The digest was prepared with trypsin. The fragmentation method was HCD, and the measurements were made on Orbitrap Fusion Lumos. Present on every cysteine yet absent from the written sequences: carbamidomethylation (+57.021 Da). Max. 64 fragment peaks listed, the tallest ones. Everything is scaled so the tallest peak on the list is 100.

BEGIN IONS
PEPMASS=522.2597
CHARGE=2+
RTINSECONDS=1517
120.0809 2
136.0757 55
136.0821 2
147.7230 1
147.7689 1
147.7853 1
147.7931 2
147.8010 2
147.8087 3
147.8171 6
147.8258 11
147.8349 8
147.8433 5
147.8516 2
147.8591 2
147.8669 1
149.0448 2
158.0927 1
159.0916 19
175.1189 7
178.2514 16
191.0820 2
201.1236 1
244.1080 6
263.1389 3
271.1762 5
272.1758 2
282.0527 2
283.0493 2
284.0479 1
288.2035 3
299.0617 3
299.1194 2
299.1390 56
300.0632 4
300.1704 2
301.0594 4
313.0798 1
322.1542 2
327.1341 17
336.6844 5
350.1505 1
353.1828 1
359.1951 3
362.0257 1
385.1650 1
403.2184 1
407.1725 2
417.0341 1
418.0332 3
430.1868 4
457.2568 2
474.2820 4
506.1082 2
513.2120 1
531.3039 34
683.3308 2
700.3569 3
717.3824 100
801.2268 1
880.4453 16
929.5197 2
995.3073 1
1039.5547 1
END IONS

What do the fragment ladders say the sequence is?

Precursor m/z 522.2597 at 2+ works out to 1042.505 Da neutral mass.

y ions, from the C-terminus, starting at water plus a proton (19.018):
y1 175.1189: +156.1011 = R
y2 288.2035: +113.0846 = L/I
y3 474.2820: +186.0785 = W
y4 531.3039: +57.0219 = G
y5 717.3824: +186.0785 = W
y6 880.4453: +163.0629 = Y
Last y ion to whole peptide (MH+): 163.07 = Y

Take a proton (1.007) as the start and read the b series from the N-terminus:
b2 327.1341: +326.1268 = perhaps Y + Y
b3 513.2120: +186.0779 = W

Spectrum assigned to YYWGWIR (calc. 1042.502 Da). These steps cannot tell L from I.

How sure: firm
Peak assignments:
m/z 175.12: y1+
m/z 288.20: y2+
m/z 474.28: y3+
m/z 531.30: y4+
m/z 717.38: y5+
m/z 359.20: y5++
m/z 880.45: y6+
m/z 327.13: b2+
m/z 513.21: b3+
m/z 158.09: y1-NH3+
m/z 271.18: y2-NH3+
m/z 457.26: y3-NH3+
m/z 700.36: y5-NH3+
m/z 299.14: a2+
m/z 244.11: WG internal
m/z 272.18: WI-CO internal
m/z 300.17: WI internal
m/z 322.15: YW-CO internal
m/z 350.15: YW internal
m/z 407.17: YWG internal
m/z 430.19: WGW internal
m/z 136.08: immonium Y
m/z 159.09: immonium W